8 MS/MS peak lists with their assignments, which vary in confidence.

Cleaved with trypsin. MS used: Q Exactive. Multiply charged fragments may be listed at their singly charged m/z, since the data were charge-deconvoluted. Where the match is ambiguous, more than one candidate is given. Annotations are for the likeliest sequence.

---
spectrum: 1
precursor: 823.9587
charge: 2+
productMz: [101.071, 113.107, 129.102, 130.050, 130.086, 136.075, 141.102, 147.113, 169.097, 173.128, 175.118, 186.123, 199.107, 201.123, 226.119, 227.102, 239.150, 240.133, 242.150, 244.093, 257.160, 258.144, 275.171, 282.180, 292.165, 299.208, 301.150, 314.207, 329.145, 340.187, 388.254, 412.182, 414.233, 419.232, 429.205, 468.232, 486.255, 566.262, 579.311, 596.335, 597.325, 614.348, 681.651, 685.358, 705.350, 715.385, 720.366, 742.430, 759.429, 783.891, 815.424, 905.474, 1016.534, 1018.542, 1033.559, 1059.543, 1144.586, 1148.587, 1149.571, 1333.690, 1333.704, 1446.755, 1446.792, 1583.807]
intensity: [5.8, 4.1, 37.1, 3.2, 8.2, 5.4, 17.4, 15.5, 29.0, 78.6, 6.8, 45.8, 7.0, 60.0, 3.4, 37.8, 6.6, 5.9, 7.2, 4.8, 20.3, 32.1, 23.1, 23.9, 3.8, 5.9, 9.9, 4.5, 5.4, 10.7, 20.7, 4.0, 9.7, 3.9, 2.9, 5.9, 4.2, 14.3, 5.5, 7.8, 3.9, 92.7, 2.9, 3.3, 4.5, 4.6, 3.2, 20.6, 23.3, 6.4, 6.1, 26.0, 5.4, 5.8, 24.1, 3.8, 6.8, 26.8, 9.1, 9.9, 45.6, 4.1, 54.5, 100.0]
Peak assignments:
y1 147.113
y2 275.171
y3 388.254
y9 1148.587
y10 1333.704
y11 1446.792
b2 201.123
b3 314.207
b5 614.348
b7 905.474
b8 1033.559
y1-H2O 129.102
y1-NH3 130.086
y2-H2O 257.160
y2-NH3 258.144
y11-NH3²⁺ 715.385
b5-H2O 596.335
b5-NH3 597.325
b8-NH3 1016.534
a2 173.128
int. PE-CO 199.107
int. PE 227.102
int. IQ 242.150
int. DQ 244.093
int. YK 292.165
int. IK(cam) 299.208
int. K(cam)D 301.150
int. PEI 340.187
int. IK(cam)D 414.233
int. K(cam)DQ 429.205
imm. Q 101.071
imm. Y 136.075
Plausible peptides:
#1 TVIK(cam)DQYKPEIQK (75%)
#2 something else (25%)
Precursor neutral mass: 1645.903 Da

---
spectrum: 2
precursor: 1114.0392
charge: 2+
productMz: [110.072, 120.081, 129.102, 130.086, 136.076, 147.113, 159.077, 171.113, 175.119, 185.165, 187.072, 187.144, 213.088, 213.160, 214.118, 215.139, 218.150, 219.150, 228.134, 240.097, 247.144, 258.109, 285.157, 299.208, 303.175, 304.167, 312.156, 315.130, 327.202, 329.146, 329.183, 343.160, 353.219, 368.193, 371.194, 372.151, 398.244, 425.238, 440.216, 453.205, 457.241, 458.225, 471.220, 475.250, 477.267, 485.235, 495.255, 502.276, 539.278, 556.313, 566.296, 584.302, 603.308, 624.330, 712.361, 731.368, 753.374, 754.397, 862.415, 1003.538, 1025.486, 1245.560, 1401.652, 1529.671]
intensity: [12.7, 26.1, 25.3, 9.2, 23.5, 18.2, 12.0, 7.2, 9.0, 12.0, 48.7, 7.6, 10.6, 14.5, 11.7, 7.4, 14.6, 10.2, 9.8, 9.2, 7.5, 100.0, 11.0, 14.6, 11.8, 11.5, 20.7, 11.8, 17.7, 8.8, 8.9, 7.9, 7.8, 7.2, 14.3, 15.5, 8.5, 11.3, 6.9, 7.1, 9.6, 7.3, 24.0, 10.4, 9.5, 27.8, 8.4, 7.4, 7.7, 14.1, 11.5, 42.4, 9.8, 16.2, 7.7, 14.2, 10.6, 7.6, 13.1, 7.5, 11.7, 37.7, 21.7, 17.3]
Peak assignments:
y1 147.113
y2 218.150
y4 475.250
y5 603.308
y6 731.368
y7 862.415
y8 1025.486
y10 1245.560
y12 1401.652
b2 187.072
b3 258.109
b4 371.194
b6 485.235
b7 584.302
b9 754.397
y1-H2O 129.102
y1-NH3 130.086
y3-H2O 329.183
y4-H2O 457.241
y4-NH3 458.225
b3-H2O 240.097
b7-H2O 566.296
a2 159.077
a7 556.313
int. IG 171.113
int. VL-CO 185.165
int. VL 213.160
int. GGV 214.118
int. IGG 228.134
int. GAGV 285.157
int. IGGV 327.202
int. QEA 329.146
imm. Y 136.076
Plausible peptides:
#1 DAAIGGVLGAGVGYYMQQQEAK isolated at M+1 (60%)
#2 something else (40%)
Precursor neutral mass: 2226.064 Da (M+1 peak)

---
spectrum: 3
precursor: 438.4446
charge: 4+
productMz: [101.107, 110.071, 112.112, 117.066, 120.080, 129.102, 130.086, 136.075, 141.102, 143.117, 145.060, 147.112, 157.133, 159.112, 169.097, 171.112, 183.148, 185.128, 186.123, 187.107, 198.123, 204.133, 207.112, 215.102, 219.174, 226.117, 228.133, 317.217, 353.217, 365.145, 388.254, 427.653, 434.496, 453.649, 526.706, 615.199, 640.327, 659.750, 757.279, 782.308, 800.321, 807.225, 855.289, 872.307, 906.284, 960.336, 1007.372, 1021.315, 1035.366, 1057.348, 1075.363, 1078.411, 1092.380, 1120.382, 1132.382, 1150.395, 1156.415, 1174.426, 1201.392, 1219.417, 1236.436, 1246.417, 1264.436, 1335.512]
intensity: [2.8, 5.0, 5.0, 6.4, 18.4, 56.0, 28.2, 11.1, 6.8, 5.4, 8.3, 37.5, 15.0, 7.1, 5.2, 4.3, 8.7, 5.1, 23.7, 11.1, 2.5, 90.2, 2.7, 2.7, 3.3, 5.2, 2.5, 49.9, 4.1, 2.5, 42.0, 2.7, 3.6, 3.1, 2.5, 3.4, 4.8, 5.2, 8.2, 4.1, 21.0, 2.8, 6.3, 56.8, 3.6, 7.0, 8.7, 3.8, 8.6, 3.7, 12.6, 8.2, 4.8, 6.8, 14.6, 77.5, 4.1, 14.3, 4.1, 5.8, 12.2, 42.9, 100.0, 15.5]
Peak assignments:
y1 147.112
y2 204.133
y3 317.217
y3²⁺ 159.112
y4 388.254
b2 145.060
b7 757.279
b8 872.307
b9 1035.366
b10 1150.395
b11 1264.436
y1-H2O 129.102
y1-NH3 130.086
y2-H2O 186.123
y2-NH3 187.107
b3-H2O 226.117
b10-H2O 1132.382
b11-H2O 1246.417
a2 117.066
a9 1007.372
a11 1236.436
int. VA-CO 143.117
int. AL-CO 157.133
int. VA 171.112
int. AL 185.128
imm. K 101.107
imm. F 120.080
imm. Y 136.075
Plausible peptides:
#1 GSVDVFNDYDNVALGK and a calcium ion in place of two protons (+37.947 Da), position not fixed by the fragments (90%)
Precursor neutral mass: 1749.749 Da

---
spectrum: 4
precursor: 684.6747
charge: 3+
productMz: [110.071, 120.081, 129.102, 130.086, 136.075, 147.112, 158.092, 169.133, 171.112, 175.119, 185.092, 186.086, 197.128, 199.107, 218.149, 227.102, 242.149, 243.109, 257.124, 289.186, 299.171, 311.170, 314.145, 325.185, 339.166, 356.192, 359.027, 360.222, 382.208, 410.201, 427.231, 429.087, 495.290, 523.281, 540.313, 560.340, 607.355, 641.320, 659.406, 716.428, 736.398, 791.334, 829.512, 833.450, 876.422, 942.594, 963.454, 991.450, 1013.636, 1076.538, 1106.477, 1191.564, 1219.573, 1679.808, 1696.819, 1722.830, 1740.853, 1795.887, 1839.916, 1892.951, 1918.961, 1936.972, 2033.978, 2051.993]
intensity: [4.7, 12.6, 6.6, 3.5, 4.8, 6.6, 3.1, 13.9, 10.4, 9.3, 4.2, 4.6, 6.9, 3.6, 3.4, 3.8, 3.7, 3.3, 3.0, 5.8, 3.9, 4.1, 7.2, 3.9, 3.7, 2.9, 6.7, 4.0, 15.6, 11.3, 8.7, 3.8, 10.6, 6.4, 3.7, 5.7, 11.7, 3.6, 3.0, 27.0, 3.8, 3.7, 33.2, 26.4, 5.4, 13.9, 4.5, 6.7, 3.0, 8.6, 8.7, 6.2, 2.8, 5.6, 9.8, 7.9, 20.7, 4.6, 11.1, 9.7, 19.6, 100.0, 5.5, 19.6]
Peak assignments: none
Plausible peptides: no confident match
Precursor neutral mass: 2051.002 Da

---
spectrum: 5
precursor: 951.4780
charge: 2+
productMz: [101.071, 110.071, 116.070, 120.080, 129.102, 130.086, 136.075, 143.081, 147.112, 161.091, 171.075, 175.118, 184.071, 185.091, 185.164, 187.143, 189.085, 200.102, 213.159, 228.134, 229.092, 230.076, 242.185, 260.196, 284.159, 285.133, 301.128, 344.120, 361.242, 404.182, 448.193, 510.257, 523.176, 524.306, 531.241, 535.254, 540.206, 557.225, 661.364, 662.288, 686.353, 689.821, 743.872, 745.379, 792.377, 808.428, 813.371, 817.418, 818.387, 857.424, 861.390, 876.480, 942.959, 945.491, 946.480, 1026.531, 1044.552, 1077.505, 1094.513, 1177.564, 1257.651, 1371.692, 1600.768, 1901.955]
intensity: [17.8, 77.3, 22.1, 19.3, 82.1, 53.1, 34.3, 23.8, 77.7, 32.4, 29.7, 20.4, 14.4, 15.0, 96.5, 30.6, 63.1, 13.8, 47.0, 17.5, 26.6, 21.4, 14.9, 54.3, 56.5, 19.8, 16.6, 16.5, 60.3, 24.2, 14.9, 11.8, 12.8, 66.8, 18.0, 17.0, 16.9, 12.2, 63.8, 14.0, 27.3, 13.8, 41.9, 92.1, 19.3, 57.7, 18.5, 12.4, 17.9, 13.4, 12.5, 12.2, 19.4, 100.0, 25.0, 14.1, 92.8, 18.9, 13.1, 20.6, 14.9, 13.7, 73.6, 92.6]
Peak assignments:
y1 147.112
y2 260.196
y3 361.242
y4 524.306
y5 661.364
y6 808.428
y7 945.491
y8 1044.552
y10 1257.651
y11 1371.692
y11²⁺ 686.353
y12²⁺ 743.872
y13 1600.768
y14²⁺ 857.424
b2 189.085
b5 531.241
b10 1094.513
b12²⁺ 689.821
y1-H2O 129.102
y1-NH3 130.086
y2-H2O 242.185
y8-H2O 1026.531
y13-NH3²⁺ 792.377
b2-H2O 171.075
b3-H2O 284.159
b10-NH3 1077.505
b14-NH3²⁺ 813.371
a2 161.091
precursor-NH3²⁺ 942.959
int. IN 228.134
int. NN 229.092
int. NN(deam) 230.076
int. HF 285.133
int. HY 301.128
int. NN(deam)N 344.120
int. FHY 448.193
imm. H 110.071
imm. F 120.080
imm. Y 136.075
Plausible peptides:
#1 STINN(deam)NNVVHFHYTLK (90%)
#2 STIN(deam)NNNVVHFHYTLK (5%)
Calculated mass: 1900.9432 Da; Share of listed intensity explained: 68%; Bond coverage: 13 of 15; Precursor neutral mass: 1900.941 Da

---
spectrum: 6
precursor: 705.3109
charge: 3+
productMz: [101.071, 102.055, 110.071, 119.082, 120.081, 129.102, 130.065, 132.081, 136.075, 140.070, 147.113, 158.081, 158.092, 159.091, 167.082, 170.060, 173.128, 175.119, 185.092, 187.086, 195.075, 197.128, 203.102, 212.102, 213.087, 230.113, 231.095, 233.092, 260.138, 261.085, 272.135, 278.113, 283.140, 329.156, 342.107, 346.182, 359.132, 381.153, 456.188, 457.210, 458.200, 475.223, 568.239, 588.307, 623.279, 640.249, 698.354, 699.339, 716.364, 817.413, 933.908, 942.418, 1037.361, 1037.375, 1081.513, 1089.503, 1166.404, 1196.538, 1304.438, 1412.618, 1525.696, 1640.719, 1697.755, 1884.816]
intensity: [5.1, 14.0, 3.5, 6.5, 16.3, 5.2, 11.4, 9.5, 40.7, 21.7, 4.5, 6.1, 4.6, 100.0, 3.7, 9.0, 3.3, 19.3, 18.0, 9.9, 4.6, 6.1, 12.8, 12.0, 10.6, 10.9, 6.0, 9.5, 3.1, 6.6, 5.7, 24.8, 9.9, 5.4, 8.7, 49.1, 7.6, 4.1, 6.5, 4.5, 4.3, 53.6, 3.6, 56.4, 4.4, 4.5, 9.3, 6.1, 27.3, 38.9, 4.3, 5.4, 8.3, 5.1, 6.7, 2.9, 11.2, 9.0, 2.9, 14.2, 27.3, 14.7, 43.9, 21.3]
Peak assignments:
y1 175.119
y3 346.182
y4 475.223
y5 588.307
y6 716.364
y7 817.413
y9 1081.513
y10 1196.538
y12 1412.618
y13 1525.696
y14 1640.719
y15 1697.755
y16²⁺ 942.418
b2 231.095
y1-NH3 158.092
y2-NH3 272.135
y3-NH3 329.156
y4-H2O 457.210
y4-NH3 458.200
y6-H2O 698.354
y6-NH3 699.339
y16-NH3²⁺ 933.908
b2-H2O 213.087
b4-H2O 456.188
b10-H2O 1166.404
a1 102.055
a2 203.102
int. TQ-H2O 212.102
int. TQ 230.113
int. WGD 359.132
imm. Q 101.071
imm. W 159.091
Plausible peptides:
#1 ETWGDLTDDEITQLEGNR with a sodium ion in place of a proton (+21.982 Da) (unlocalised) (90%)
Precursor neutral mass: 2112.911 Da

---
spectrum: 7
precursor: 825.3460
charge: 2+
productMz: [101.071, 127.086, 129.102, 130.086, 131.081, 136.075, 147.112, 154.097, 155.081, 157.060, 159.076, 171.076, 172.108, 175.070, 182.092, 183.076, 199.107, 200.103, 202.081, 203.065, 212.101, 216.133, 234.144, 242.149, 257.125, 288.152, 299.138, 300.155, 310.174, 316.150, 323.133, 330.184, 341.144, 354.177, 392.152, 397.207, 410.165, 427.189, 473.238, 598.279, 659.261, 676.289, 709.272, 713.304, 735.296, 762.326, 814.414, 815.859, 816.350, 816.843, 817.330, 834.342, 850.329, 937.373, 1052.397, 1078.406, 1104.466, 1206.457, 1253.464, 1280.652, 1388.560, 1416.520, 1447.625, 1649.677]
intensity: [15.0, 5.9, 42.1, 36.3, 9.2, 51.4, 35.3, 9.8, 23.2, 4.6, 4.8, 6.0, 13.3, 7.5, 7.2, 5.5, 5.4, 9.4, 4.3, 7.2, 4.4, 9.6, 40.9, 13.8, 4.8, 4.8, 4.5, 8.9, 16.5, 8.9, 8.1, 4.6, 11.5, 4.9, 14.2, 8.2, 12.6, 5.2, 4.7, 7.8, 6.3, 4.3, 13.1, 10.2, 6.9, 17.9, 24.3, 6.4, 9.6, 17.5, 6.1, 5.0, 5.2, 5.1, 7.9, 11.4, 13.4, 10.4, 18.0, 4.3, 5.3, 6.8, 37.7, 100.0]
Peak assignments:
y1 147.112
y2 234.144
y3 397.207
y5 598.279
y6 713.304
y7 850.329
y12 1447.625
b2 203.065
b3 316.150
b8 937.373
b9 1052.397
y1-H2O 129.102
y1-NH3 130.086
y2-H2O 216.133
y11-NH3²⁺ 659.261
a2 175.070
a3 288.152
precursor-H2O²⁺ 816.350
precursor-NH3²⁺ 816.843
precursor 1649.677
imm. Q 101.071
imm. Y 136.075
Plausible peptides:
#1 SDLQQDLDDSNYSK with a sodium ion in place of a proton (+21.982 Da) (unlocalised) (90%)
Precursor neutral mass: 1648.677 Da

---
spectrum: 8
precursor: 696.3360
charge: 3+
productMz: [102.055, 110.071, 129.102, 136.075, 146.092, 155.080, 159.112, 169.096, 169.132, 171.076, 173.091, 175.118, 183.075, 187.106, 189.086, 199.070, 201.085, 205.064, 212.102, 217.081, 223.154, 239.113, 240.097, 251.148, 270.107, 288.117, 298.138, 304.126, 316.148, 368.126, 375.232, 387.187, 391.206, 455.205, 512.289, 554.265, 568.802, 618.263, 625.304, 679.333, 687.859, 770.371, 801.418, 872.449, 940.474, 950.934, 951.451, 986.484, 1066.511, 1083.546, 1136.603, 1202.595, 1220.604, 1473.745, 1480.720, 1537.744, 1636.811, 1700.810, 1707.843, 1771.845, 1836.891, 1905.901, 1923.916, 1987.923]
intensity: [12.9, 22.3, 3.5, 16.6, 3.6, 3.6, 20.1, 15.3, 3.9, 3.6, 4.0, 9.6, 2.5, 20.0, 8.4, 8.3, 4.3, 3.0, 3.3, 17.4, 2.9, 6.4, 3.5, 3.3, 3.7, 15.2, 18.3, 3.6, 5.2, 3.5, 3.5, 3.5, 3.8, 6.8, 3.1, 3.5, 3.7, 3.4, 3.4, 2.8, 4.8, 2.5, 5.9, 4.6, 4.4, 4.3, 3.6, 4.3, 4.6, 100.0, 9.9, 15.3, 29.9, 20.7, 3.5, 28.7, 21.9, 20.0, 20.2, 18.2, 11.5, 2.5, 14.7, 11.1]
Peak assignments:
y1 175.118
y3 375.232
y4 512.289
y7 801.418
y8 872.449
y9 986.484
y10 1083.546
y11 1220.604
y13 1480.720
y14 1537.744
y15 1700.810
y16 1771.845
y18 1987.923
b2 187.106
b3 316.148
b4 387.187
y10-NH3 1066.511
y11-H2O 1202.595
y14-CH4SO 1473.745
y15-CH4SO 1636.811
y16-CH4SO 1707.843
y17-CH4SO 1836.891
y18-CH4SO 1923.916
b2-H2O 169.096
b3-H2O 298.138
a2 159.112
int. ST-H2O 171.076
int. EA-CO 173.091
int. EA-H2O 183.075
int. ST 189.086
int. SE-H2O 199.070
int. EA 201.085
int. GM(ox) 205.064
int. PN 212.102
int. SE 217.081
int. IH-CO 223.154
int. TH 239.113
int. IH 251.148
int. SEA-H2O 270.107
int. SEA 288.117
int. YGM(ox) 368.126
int. GM(ox)IH 455.205
imm. E 102.055
imm. H 110.071
imm. Y 136.075
Plausible peptides:
#1 VSEAYGM(ox)IHPNASTTHTVR (75%)
#2 something else (25%)
Precursor neutral mass: 2085.986 Da